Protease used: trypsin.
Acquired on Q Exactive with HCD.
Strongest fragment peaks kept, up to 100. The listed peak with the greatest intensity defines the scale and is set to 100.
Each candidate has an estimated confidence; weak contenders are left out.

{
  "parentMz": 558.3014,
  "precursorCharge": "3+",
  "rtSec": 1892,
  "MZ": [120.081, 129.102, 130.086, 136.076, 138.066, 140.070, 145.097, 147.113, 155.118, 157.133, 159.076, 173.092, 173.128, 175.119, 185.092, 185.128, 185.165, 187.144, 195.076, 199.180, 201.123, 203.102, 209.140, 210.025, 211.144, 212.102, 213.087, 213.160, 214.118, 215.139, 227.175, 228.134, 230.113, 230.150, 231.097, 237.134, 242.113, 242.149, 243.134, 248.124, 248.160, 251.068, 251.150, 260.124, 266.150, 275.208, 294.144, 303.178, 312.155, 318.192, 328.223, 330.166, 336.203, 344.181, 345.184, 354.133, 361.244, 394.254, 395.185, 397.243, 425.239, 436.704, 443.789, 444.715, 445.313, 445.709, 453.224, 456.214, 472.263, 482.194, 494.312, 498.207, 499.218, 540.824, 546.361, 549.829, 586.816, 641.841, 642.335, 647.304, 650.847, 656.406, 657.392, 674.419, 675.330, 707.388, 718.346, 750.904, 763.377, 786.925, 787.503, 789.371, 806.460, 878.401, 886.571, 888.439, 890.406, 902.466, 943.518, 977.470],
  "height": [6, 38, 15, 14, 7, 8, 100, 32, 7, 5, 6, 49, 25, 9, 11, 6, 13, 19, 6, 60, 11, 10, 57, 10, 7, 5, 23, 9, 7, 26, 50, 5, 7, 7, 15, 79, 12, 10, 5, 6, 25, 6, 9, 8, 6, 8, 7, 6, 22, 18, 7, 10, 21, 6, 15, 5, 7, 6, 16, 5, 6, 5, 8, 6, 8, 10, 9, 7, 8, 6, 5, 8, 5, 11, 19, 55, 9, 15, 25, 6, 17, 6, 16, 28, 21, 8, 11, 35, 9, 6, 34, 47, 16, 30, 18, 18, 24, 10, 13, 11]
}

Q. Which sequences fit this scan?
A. TASIQTQHGSVTTITK (high)

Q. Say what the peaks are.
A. y1-H2O 129.10, y1-NH3 130.09, a2 145.10, y1 147.11, b2 173.09, y2-H2O 230.15, b3-H2O 242.11, y2 248.16, b3 260.12, y3 361.24, y9^2+ 472.26, y11^2+ 586.82, y12-H2O^2+ 641.84, y12-NH3^2+ 642.34, y12^2+ 650.85, y13^2+ 707.39, y14^2+ 750.90, y8 806.46, y9 943.52